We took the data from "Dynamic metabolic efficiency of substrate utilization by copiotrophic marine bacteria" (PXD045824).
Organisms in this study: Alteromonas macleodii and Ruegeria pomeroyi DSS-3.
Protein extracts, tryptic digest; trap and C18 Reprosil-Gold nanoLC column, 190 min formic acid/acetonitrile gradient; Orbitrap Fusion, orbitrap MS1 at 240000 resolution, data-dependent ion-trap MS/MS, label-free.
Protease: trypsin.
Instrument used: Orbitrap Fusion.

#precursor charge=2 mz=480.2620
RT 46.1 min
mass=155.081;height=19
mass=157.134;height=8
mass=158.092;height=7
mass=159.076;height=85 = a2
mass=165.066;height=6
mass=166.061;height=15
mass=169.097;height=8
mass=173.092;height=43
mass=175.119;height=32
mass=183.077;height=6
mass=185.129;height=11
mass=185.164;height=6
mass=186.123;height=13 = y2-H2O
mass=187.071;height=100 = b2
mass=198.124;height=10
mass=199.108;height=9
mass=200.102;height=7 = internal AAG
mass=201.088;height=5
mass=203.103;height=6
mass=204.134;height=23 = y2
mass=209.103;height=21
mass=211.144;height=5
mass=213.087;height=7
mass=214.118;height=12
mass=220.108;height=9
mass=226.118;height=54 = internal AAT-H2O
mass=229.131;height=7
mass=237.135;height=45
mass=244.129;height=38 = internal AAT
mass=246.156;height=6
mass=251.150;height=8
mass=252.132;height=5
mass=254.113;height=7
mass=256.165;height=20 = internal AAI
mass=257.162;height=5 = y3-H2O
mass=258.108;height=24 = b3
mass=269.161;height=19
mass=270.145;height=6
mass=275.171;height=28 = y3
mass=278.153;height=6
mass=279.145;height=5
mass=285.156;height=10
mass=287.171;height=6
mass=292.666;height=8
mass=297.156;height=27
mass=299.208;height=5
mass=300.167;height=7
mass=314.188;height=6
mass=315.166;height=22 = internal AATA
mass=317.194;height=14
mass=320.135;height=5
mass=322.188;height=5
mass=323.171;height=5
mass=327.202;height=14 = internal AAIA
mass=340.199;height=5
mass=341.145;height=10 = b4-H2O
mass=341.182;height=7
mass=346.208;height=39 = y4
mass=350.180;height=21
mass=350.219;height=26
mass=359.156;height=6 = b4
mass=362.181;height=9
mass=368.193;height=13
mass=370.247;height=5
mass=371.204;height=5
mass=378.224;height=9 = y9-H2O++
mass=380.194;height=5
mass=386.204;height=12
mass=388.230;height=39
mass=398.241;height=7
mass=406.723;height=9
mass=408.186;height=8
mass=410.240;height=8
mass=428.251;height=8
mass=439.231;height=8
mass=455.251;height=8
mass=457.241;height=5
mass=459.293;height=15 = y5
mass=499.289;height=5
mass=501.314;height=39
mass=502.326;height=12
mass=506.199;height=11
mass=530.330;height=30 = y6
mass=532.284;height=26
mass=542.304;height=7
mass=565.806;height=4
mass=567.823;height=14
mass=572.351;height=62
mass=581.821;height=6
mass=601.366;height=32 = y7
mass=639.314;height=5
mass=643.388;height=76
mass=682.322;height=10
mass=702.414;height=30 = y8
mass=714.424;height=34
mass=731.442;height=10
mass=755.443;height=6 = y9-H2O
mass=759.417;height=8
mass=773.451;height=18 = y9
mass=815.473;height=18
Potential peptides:
1. DAATAAIAAGK | near certain
Modifications: none | Molecular formula: C40H70N12O15 | Calculated monoisotopic mass: 958.5084 Da | Matched intensity: 38% | Measured neutral mass: 958.509 Da | Residues the ladder does not order: D1-A2, G10-K11